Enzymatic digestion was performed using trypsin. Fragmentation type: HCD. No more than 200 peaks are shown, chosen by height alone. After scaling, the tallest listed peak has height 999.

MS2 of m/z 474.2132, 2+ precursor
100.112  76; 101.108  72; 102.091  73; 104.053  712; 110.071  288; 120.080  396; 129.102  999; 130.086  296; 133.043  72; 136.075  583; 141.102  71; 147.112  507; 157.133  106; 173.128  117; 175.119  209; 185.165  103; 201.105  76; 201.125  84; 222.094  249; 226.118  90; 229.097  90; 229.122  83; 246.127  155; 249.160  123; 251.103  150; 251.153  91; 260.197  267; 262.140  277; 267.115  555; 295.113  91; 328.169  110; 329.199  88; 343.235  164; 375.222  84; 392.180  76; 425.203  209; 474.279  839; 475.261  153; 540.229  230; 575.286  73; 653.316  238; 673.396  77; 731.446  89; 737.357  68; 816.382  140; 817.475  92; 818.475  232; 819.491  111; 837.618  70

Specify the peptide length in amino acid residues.
Its length is 7 residues.

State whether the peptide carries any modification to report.
None.

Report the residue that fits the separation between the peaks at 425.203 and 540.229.
A residue mass of 115.027, that of aspartate (D), matches the observed gap of 115.026.

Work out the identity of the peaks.
- y1, 147.112
- y2, 262.140
- y3, 425.203
- y4, 540.229
- y5, 653.316
- y6, 816.382
- b2, 295.113
- y1-H2O, 129.102
- y1-NH3, 130.086
- a2, 267.115
- YID internal, 392.180
- immonium K, 101.108
- immonium M, 104.053
- immonium Y, 136.075

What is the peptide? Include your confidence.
{"MYIDYDK": "99%"}

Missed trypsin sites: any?
It has none.